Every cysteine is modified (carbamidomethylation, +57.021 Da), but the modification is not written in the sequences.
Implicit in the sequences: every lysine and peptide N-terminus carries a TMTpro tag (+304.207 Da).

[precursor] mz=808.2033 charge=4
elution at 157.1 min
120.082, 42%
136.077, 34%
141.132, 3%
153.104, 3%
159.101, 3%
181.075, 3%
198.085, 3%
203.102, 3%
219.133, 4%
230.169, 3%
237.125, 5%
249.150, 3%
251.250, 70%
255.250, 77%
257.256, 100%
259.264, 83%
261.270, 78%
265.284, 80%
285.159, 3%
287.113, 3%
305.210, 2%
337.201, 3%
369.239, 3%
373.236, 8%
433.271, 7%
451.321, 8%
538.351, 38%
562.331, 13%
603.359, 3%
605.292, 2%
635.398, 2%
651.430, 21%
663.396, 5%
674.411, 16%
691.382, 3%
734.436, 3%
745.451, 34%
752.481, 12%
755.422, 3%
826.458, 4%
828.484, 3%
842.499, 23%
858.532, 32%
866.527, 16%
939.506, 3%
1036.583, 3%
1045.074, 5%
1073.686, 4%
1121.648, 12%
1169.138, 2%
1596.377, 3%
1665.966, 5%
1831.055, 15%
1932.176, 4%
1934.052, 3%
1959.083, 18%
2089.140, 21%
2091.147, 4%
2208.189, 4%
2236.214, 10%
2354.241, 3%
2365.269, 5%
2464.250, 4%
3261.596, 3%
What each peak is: 451.321 y1 +K; 538.351 y2 +S; 651.430 y3 +L; 752.481 y4 +T; 866.527 y5 +N; 433.271 b1 +Q; 674.411 b3 +QL; 745.451 b4 +A; 858.532 b5 +L; 842.499 b9(2+); 1831.055 b10 +F; 2089.140 b12 +EE; 1045.074 b12(2+); 2236.214 b13 +F; 562.331 y7-H2O(2+); 2354.241 y14-H2O; 1665.966 b9-H2O; 663.396 int(TEK); 826.458 int(YTEK); 120.082 imm F; 136.077 imm Y
Rank 1: QQLALYTEKFEEFQNTLSK
How sure: 0.99
Modified residues: only the fixed ones; Elemental formula: C129[13C]21H236N28[15N]6O43; Mass error: -0.3 ppm; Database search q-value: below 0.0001; Taxon: Cricetulus griseus; Neutral mass: 3228.784 Da

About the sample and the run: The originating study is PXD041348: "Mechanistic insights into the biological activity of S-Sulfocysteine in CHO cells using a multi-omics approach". Material from Cricetulus griseus was analysed. Cell pellets lysed in RIPA, reduced/alkylated, on-bead trypsin digestion (KingFisher), TMTpro 16plex labeling, mixed, high-pH reversed-phase fractionation; nanoLC on Aurora C18 column with timsTOF Pro in DDA-PASEF positive mode. Sample details: run type: fraction series; strain: CHO-K1 GS; material: cells; extract: tryptic peptides, high pH reversed-phase fraction; fraction: fraction 4. Digestion of the proteins employed trypsin. Instrument | timsTOF Pro.